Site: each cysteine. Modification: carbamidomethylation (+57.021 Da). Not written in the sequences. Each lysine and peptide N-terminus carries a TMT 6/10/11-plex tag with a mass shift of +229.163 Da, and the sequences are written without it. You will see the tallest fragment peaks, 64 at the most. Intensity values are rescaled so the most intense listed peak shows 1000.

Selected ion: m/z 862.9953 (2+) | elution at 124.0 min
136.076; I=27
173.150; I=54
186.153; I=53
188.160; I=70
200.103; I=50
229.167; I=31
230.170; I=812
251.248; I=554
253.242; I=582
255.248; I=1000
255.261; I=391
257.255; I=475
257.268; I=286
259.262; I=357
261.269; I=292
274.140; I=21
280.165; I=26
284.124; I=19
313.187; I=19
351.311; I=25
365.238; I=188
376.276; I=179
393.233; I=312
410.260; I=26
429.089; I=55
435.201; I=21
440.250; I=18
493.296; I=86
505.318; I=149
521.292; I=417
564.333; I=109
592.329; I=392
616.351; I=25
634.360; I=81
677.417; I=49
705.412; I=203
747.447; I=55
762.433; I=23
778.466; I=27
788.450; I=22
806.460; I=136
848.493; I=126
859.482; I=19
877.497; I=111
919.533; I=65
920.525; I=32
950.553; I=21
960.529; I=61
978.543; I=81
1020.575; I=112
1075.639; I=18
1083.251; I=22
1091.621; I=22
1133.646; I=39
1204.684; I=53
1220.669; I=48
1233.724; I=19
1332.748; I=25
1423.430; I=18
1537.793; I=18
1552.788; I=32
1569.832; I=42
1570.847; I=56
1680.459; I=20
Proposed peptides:
* YQAITATLEEK | firm
Modifications: only the fixed ones
Elemental formula: C72[13C]8H131N15[15N]2O24
Calculated mass: 1723.9762 Da
Mass error: -0.1 ppm
Bond coverage: 10 of 10
Source protein: Large ribosomal subunit protein uL13 (A0A3Q2GHB8)
Position in protein: 129-139
Organism: Cyprinodon variegatus
Order taken from the database: none
Fragment ions:
136.076; I=27 imm Y
173.150; I=54 unassigned
186.153; I=53 unassigned
188.160; I=70 unassigned
200.103; I=50 unassigned
229.167; I=31 unassigned
230.170; I=812 whole tag
251.248; I=554 unassigned
253.242; I=582 unassigned
255.248; I=1000 unassigned
255.261; I=391 unassigned
257.255; I=475 unassigned
257.268; I=286 unassigned
259.262; I=357 unassigned
261.269; I=292 unassigned
274.140; I=21 int TAT
280.165; I=26 unassigned
284.124; I=19 unassigned
313.187; I=19 int QAI
351.311; I=25 unassigned
365.238; I=188 a(1)
376.276; I=179 y(1)
393.233; I=312 b(1)
410.260; I=26 unassigned
429.089; I=55 unassigned
435.201; I=21 unassigned
440.250; I=18 unassigned
493.296; I=86 a(2)
505.318; I=149 y(2)
521.292; I=417 b(2)
564.333; I=109 a(3)
592.329; I=392 b(3)
616.351; I=25 y(3)-H2O
634.360; I=81 y(3)
677.417; I=49 a(4)
705.412; I=203 b(4)
747.447; I=55 y(4)
762.433; I=23 unassigned
778.466; I=27 a(5)
788.450; I=22 b(5)-H2O
806.460; I=136 b(5)
848.493; I=126 y(5)
859.482; I=19 b(6)-H2O
877.497; I=111 b(6)
919.533; I=65 y(6)
920.525; I=32 unassigned
950.553; I=21 a(7)
960.529; I=61 b(7)-H2O
978.543; I=81 b(7)
1020.575; I=112 y(7)
1075.639; I=18 unassigned
1083.251; I=22 unassigned
1091.621; I=22 b(8)
1133.646; I=39 unassigned
1204.684; I=53 unassigned
1220.669; I=48 b(9)
1233.724; I=19 unassigned
1332.748; I=25 y(10)
1423.430; I=18 unassigned
1537.793; I=18 unassigned
1552.788; I=32 unassigned
1569.832; I=42 unassigned
1570.847; I=56 unassigned
1680.459; I=20 unassigned

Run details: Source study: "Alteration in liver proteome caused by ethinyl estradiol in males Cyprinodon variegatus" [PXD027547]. Species: Cyprinodon variegatus. Recorded for this sample: run type: fraction series; material: liver; sex: male; TMT mix: 5 ethinyl estradiol 100 ng/L pools and 5 solvent control (DMSO) pools; time: 7 days exposure. Digested with trypsin. Spectra were acquired on LTQ Orbitrap Elite.